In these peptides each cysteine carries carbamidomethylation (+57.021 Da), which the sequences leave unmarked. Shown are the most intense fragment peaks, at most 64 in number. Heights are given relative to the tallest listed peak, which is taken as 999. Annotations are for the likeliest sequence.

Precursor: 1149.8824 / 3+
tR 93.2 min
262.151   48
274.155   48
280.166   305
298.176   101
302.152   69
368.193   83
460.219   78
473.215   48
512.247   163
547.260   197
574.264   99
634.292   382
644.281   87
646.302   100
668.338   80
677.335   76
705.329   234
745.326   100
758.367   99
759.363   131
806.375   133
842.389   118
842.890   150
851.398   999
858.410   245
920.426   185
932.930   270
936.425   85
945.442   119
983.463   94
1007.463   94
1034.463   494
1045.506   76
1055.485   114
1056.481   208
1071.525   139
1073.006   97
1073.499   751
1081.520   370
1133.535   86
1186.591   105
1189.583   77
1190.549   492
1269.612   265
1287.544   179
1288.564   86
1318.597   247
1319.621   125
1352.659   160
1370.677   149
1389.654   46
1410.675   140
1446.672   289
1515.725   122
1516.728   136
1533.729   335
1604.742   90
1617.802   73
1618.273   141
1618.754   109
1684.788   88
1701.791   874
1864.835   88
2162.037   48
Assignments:
- y(2)+, 262.151
- y(5)+, 547.260
- y(6)+, 634.292
- y(7)+, 705.329
- y(8)+, 806.375
- y(9)+, 920.426
- y(10)+, 1034.463
- y(11)+, 1133.535
- y(12)+, 1190.549
- y(13)+, 1318.597
- y(14)+, 1389.654
- y(15)+, 1446.672
- y(16)++, 759.363
- y(17)+, 1604.742
- y(18)+, 1701.791
- y(18)++, 851.398
- y(19)+, 1864.835
- y(19)++, 932.930
- y(20)++, 983.463
- y(22)+, 2162.037
- y(22)++, 1081.520
- b(4)+, 368.193
- b(11)+, 1071.525
- y(4)-NH3+, 473.215
- y(18)-NH3+, 1684.788
- y(18)-H2O++, 842.389
- y(18)-NH3++, 842.890
- y(22)-NH3++, 1073.006
- int PVT-H2O, 280.166
- int PVT, 298.176
- int PGF, 302.152
- int PSAGAQ, 512.247
- int PGFGNT, 574.264
Best hit: (+43.01)-GIPGFGNTGNISGAPVTYPSAGAQGVNNTASGNNSR
ID confidence: 99%
PTMs: carbamylation on the N-terminus
Theoretical neutral mass: 3446.6199 Da
Precursor mass error: +1.6 ppm
Share of listed intensity explained: 61%
Bond coverage: 20 of 35
Neutral mass: 3446.625 Da

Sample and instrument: The sample comes from Homo sapiens. Sample details: strain: U2OS; extract: His10-SUMO-2 conjugate purification (denaturing). Enzymatic digestion was performed using trypsin. Precursor fragmentation: HCD.